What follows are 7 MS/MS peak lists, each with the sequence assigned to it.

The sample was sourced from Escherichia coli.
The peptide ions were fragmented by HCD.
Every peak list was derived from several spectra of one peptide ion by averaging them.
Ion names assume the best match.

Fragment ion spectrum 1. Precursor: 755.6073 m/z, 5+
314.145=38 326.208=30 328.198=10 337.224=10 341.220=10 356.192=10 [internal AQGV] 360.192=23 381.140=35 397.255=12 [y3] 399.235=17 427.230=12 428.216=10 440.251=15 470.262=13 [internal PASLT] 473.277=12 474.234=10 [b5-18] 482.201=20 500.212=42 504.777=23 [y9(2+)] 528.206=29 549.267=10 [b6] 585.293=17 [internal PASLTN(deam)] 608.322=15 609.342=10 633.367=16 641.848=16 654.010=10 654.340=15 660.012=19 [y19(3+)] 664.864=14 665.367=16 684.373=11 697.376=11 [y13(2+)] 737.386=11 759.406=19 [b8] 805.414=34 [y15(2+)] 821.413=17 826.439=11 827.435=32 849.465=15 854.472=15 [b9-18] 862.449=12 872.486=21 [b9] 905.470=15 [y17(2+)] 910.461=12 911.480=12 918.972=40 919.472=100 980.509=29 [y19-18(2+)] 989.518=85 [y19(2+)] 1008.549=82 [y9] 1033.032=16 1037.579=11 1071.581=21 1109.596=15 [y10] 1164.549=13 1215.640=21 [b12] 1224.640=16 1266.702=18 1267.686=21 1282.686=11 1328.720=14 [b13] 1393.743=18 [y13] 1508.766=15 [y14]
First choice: YAGSLGPLLSQQLIAQGVPASLTN(deam)GINTPDSQIAHLK
Assignment confidence: 90%

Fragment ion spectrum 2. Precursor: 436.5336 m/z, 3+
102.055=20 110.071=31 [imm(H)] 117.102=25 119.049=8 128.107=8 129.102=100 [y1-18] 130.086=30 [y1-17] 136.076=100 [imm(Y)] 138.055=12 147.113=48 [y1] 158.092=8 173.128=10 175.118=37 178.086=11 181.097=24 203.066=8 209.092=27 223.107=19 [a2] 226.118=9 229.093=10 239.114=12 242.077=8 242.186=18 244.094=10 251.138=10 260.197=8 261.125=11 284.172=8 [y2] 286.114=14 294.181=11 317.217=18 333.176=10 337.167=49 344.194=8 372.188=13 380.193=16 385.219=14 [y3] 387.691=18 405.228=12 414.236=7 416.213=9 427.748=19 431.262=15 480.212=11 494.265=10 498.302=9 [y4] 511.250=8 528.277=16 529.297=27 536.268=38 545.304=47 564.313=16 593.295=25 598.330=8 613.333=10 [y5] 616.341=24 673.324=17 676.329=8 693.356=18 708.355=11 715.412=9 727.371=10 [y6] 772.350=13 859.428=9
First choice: YSDGSANN(deam)LTHK
Assignment confidence: 90%
Runners-up: YSDGSAN(deam)NLTHK (prob. 5%)

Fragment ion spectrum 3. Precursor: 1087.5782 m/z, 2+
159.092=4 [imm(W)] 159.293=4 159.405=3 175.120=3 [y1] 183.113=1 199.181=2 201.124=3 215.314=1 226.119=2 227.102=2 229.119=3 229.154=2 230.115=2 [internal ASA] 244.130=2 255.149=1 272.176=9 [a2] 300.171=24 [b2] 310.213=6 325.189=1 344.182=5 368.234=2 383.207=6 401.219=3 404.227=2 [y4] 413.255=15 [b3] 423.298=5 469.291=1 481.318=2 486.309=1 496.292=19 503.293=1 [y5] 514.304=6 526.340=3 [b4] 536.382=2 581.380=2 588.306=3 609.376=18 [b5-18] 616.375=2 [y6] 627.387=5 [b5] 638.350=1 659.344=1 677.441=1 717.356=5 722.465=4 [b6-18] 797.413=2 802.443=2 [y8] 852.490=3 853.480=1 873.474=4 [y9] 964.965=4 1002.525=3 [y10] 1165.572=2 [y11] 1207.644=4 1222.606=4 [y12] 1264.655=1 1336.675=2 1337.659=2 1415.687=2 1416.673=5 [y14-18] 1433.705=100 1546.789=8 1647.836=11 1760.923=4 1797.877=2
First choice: WLILTIPN(deam)GYEAGEIVASAR
Assignment confidence: 99%

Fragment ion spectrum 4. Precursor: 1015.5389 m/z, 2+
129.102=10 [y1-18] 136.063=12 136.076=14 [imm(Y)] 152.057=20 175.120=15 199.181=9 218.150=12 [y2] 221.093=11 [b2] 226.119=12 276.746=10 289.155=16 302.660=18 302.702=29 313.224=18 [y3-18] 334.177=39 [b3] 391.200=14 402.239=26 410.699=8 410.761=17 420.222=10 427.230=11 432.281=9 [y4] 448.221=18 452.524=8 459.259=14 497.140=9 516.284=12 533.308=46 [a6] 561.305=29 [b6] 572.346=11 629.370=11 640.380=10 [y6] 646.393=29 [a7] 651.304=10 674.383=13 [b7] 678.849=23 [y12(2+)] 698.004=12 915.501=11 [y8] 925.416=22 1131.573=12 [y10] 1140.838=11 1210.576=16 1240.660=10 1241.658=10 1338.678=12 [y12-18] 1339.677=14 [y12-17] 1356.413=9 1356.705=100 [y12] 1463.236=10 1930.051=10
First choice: YGILGGIPQSEFQHATIAK
Assignment confidence: 99%

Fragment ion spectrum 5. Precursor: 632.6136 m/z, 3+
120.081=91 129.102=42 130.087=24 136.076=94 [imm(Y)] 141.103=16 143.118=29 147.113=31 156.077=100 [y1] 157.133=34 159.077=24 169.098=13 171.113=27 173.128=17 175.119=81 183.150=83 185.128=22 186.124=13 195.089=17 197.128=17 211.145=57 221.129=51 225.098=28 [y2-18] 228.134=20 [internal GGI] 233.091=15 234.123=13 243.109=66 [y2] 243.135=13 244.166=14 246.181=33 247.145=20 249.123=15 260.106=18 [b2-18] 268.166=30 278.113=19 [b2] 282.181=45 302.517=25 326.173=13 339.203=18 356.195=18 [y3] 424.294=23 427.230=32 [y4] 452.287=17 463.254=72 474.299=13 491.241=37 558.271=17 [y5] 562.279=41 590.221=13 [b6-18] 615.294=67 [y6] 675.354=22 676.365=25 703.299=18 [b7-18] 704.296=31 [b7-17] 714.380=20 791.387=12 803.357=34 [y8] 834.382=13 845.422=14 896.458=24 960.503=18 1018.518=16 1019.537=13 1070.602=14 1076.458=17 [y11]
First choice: YNTN(deam)GGIVTGDGMGMALSH
Assignment confidence: 95%

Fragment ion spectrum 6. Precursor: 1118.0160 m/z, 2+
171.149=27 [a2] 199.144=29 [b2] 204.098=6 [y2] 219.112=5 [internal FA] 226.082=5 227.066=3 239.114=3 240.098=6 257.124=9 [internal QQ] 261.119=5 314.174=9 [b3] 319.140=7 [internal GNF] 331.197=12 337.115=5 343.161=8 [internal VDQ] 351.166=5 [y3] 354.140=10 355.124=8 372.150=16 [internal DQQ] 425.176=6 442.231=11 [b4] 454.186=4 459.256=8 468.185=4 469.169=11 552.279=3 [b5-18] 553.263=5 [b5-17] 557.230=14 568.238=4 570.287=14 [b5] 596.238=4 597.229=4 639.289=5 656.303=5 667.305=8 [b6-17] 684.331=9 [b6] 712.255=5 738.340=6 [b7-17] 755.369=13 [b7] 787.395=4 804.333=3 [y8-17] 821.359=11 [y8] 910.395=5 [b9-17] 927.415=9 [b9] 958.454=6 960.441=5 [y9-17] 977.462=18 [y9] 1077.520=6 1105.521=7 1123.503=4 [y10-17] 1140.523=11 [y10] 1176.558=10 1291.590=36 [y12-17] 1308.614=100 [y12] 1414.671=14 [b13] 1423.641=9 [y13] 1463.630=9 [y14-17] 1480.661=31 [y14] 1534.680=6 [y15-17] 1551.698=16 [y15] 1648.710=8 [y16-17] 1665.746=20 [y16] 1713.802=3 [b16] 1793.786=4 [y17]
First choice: VVDQQNAGDPAYRPMAGNFAN
Assignment confidence: 99%

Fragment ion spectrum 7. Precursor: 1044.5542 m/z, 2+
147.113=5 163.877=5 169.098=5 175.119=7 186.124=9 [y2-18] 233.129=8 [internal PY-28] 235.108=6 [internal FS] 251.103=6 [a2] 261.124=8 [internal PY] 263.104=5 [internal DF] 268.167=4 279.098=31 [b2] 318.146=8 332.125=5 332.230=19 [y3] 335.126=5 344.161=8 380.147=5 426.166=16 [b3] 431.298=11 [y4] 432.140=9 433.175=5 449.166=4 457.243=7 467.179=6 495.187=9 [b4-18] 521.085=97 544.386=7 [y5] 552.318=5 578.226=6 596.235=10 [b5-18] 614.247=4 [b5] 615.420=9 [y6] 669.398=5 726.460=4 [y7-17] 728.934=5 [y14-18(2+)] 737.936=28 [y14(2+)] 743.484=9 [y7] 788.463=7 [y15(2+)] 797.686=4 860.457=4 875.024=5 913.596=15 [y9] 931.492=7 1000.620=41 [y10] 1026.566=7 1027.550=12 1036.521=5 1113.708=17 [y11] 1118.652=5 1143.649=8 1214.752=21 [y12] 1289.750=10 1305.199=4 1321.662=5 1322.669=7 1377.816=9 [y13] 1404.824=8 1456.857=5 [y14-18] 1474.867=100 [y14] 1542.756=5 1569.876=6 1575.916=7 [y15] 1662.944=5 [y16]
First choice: YDFSTPYTISGIQALVKKG
Assignment confidence: 99%